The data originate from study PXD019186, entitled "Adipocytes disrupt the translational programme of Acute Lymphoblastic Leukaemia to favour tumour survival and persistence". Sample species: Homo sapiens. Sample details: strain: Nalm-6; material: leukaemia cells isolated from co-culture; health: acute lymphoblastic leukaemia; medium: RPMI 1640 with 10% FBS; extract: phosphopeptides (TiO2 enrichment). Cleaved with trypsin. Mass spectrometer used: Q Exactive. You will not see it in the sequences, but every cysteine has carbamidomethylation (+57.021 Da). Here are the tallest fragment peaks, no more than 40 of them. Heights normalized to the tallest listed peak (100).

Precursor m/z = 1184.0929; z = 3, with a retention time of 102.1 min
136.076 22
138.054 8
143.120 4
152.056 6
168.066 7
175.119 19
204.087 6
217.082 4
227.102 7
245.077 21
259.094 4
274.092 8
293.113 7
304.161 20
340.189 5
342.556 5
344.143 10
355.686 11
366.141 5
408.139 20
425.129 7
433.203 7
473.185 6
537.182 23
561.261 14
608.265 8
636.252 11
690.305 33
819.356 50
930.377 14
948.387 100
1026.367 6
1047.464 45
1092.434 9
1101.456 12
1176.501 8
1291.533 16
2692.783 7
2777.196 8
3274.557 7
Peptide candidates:
* YEDEVFGDS(+79.97)EPELDEES(+79.97)EDEVEEEQEER, 0.99
PTMs: phosphorylation on S9 and phosphorylation on S17
Theoretical neutral mass: 3549.2553 Da
Matched intensity: 81%
Cleavages seen: 14 of 27
Source protein: Ras GTPase-activating protein-binding protein 2 (G3BP2, Q9UN86)
Order not shown by the fragments: Y1-E2, F6-E18
Marked peaks: 136.076 = imm. Y | 175.119 = y1 | 217.082 = internal ED-CO | 227.102 = internal EP | 245.077 = internal ED | 259.094 = internal EE | 293.113 = b2 | 304.161 = y2 | 340.189 = internal PEL | 344.143 = internal DEV | 408.139 = b3 | 433.203 = y3 | 473.185 = internal EDEV | 537.182 = b4 | 561.261 = y4 | 636.252 = b5 | 690.305 = y5 | 819.356 = y6 | 930.377 = y7-H2O | 948.387 = y7 | 1047.464 = y8 | 1101.456 = y18-H3PO4²⁺ | 1176.501 = y9 | 1291.533 = y10